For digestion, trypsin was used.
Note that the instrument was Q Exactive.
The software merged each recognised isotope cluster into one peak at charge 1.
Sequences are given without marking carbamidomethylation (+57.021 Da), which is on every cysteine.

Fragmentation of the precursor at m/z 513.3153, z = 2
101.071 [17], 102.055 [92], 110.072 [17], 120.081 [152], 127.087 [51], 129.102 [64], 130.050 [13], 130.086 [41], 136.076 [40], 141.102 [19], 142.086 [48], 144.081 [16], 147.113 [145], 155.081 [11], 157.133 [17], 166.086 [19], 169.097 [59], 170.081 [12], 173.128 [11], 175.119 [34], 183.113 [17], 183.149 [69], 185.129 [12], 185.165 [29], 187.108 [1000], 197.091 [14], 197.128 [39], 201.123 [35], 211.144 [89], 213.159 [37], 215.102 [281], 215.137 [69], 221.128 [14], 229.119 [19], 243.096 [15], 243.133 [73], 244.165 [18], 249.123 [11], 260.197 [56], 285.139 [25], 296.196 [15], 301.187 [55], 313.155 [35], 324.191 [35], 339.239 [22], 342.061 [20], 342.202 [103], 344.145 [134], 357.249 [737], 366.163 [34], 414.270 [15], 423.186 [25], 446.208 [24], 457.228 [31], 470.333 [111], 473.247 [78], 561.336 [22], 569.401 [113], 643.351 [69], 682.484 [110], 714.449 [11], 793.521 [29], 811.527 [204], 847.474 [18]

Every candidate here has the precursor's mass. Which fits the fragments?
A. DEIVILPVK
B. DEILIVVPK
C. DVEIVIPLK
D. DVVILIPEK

C

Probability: 0.99
Peak labels: 187.108 a2, 357.249 y3, 215.102 b2, 811.527 y7, 147.113 y1, 344.145 b3, 569.401 y5, 470.333 y4, 682.484 y6, 342.202 VEI internal, 102.055 E immonium, 211.144 IP internal, 243.133 EI internal, 183.149 IP-28 internal, 215.137 EI-28 internal, 129.102 y1-18, 260.197 y2, 130.086 y1-17, 213.159 IV internal, 324.191 VEI-18 internal, 201.123 VE-28 internal, 457.228 b4, 793.521 y7-18, 185.165 IV-28 internal, 339.239 y3-18, 229.119 VE internal, 197.091 b2-18